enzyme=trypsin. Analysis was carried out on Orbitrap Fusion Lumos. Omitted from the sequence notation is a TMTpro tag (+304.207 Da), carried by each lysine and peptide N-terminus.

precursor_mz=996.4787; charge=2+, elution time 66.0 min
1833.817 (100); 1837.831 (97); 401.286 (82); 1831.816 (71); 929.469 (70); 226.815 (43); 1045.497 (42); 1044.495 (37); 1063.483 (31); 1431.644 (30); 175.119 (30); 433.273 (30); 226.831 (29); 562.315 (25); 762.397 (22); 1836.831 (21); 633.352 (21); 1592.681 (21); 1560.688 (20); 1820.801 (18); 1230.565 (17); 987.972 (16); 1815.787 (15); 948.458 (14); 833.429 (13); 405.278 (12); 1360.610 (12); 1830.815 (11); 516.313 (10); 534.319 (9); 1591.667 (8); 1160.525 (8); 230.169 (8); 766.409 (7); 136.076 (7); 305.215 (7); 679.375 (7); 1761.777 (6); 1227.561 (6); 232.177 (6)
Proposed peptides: {"QEAEADDYSYDLLR": 0.99}
Modified residues: only the fixed ones | Calculated mass: 1990.9445 Da | Precursor mass error: -0.8 ppm | Intensity explained: 50% | Bond coverage: 12 of 13 | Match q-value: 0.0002 | Precursor neutral mass: 1990.943 Da | Order not shown by the fragments: none
Ion assignments:
y3: 401.286
y7: 929.469
y8 isotope: 1045.497
y8: 1044.495
b7: 1063.483
y1: 175.119
b1: 433.273
b2: 562.315
b4: 762.397
b3: 633.352
y10: 1230.565
p-NH3²⁺: 987.972
b6: 948.458
b5: 833.429
a1: 405.278
y4: 516.313
a2: 534.319
b11: 1591.667
y6: 766.409
imm(Y): 136.076
cleaved tag: 305.215
y5: 679.375